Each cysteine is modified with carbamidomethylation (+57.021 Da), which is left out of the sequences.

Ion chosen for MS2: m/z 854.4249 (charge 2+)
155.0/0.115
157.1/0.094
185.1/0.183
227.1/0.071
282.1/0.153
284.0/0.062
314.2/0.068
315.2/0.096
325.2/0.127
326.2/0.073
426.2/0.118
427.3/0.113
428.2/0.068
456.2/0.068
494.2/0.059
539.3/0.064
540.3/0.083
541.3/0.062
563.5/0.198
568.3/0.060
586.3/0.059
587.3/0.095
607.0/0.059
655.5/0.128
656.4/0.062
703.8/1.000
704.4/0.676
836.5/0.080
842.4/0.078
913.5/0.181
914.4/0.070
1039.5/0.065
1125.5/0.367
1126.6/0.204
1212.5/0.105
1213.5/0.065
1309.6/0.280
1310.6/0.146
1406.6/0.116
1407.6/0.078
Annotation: y1 = 185.1 | y4 = 456.2 | y8 = 842.4 | y9 = 913.5 | y11 = 1125.5 | y11²⁺ = 563.5 | y12 = 1212.5 | y12²⁺ = 607.0 | y13 = 1309.6 | y13²⁺ = 655.5 | y14 = 1406.6 | y14²⁺ = 703.8 | y3-H2O = 325.2 | b2-H2O = 155.0 | b3-H2O = 284.0 | y9 isotope = 914.4 | y11 isotope = 1126.6 | y12 isotope = 1213.5 | y13 isotope = 1310.6 | y14 isotope = 1407.6
Likeliest peptide: ATEPPSPDAGELSLASR(+10)
Estimated probability: 99%
Modifications: a heavy SILAC label on R17; Molecular formula: C65[13C]6H116N16[15N]4O28; Error: +0.1 ppm; Explained intensity: 62%; Backbone bonds with an ion: 8 of 16; Organism: Homo sapiens; Measured neutral mass: 1706.835 Da; Residues the ladder does not order: A1-E3, P7-D8, G10-S13, L14-S16

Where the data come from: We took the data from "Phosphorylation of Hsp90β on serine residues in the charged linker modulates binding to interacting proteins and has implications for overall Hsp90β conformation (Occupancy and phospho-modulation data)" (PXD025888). The sample was sourced from Homo sapiens. The mass spectrometer was Orbitrap Fusion. MS2 resolution: low (0.5 m/z tolerance).